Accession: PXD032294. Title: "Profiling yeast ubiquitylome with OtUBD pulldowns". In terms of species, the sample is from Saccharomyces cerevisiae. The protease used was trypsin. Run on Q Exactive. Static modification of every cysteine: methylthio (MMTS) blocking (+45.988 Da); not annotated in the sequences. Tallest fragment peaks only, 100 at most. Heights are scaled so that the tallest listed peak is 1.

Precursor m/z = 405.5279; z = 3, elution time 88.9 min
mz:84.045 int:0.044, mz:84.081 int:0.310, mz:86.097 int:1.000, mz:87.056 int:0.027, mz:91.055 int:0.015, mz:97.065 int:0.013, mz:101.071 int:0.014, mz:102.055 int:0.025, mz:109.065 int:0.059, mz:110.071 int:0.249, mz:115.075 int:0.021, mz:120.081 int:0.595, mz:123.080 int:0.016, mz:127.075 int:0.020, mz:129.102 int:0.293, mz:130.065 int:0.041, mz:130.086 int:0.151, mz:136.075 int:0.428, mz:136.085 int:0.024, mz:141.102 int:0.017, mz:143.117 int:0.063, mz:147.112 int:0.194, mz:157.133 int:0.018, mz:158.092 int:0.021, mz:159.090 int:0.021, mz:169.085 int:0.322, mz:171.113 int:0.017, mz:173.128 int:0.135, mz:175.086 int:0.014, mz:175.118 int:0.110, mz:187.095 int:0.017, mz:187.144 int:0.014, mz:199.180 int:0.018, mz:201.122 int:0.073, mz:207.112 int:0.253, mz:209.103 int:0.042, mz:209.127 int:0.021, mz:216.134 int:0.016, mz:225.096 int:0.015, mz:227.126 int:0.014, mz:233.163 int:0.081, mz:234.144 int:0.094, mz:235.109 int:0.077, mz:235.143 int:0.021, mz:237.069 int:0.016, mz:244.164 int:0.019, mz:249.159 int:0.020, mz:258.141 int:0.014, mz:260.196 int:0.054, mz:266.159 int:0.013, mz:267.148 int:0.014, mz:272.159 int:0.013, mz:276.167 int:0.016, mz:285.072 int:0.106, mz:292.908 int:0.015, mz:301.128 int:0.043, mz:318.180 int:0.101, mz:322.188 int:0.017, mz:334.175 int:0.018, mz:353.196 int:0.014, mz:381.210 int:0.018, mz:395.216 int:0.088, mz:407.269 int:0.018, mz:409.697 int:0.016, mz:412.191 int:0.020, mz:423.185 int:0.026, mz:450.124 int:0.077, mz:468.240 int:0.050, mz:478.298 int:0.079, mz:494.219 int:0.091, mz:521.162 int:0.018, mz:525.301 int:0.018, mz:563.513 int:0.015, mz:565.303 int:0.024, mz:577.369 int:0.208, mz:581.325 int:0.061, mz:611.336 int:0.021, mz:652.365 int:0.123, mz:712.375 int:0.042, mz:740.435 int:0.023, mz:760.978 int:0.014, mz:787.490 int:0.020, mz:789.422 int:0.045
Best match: ICYHAISFSK (0.99)
PTMs: only the fixed ones; Precursor mass error: -0.4 ppm; Share of listed intensity explained: 68%; Backbone bonds with an ion: 7 of 9; Order taken from the database: I1-Y3
Labelled peaks: 84.08 [imm(K-NH3)], 86.10 [imm(L/I)], 109.07 [y2-NH3(2+)], 110.07 [imm(H)], 120.08 [imm(F)], 129.10 [y1-H2O], 130.09 [y1-NH3], 136.08 [imm(Y)], 147.11 [y1], 173.13 [int. IS-CO], 201.12 [int. IS], 207.11 [int. SF-CO], 209.10 [int. HA], 216.13 [y2-H2O], 234.14 [y2], 235.11 [int. SF], 272.16 [int. AIS], 301.13 [int. YH], 322.19 [int. HAI], 381.21 [y3], 395.22 [y7(2+)], 450.12 [int. CYH], 468.24 [y4], 521.16 [int. CYHA], 581.33 [y5], 652.37 [y6], 789.42 [y7]